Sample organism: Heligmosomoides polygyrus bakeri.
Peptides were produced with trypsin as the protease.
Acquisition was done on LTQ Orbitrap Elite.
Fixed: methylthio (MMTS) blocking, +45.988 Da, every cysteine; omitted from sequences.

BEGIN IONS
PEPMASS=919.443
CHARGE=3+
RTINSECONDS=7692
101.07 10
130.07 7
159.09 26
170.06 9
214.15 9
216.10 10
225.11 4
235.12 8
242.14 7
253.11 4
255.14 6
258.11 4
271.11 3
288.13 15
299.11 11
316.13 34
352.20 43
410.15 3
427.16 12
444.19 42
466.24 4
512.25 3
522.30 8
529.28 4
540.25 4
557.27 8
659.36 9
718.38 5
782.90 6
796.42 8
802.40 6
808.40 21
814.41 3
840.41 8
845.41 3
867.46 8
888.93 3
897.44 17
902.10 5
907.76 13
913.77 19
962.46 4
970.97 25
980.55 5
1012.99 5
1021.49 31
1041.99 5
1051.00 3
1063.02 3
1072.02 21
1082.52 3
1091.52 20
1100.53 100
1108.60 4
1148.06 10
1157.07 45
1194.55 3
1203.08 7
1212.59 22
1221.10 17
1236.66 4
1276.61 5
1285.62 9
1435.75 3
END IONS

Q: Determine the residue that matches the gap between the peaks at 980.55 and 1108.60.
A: Between the peaks lies a gap of 128.05, matching glutamine (Q), for which the residue mass is 128.06.

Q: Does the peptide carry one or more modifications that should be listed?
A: None.

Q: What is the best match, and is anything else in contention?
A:
1) WEQLGTTFNDEAQQQLAHHGLPHV [99%]

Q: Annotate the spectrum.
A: y2 at 255.14, y3 at 352.20, y5 at 522.30, y6 at 659.36, y7 at 796.42, y8 at 867.46, y9 at 980.55, y10 at 1108.60, y11 at 1236.66, y13 at 1435.75, y13++ at 718.38, y14++ at 782.90, y15++ at 840.41, y16++ at 897.44, y17++ at 970.97, y18++ at 1021.49, y19++ at 1072.02, y20++ at 1100.53, y21++ at 1157.07, y22++ at 1221.10, y22+++ at 814.41, y23++ at 1285.62, b2 at 316.13, b3 at 444.19, b4 at 557.27, b21++ at 1203.08, y16-NH3++ at 888.93, y17-NH3++ at 962.46, y18-NH3++ at 1012.99, y19-H2O++ at 1063.02, y20-H2O++ at 1091.52, y21-H2O++ at 1148.06, y22-NH3++ at 1212.59, y23-H2O++ at 1276.61, b3-NH3 at 427.16, b4-NH3 at 540.25, b21-NH3++ at 1194.55, a2 at 288.13, a4 at 529.28, parent-NH3+++ at 913.77, PH internal at 235.12, EQ internal at 258.11, immonium Q at 101.07, immonium W at 159.09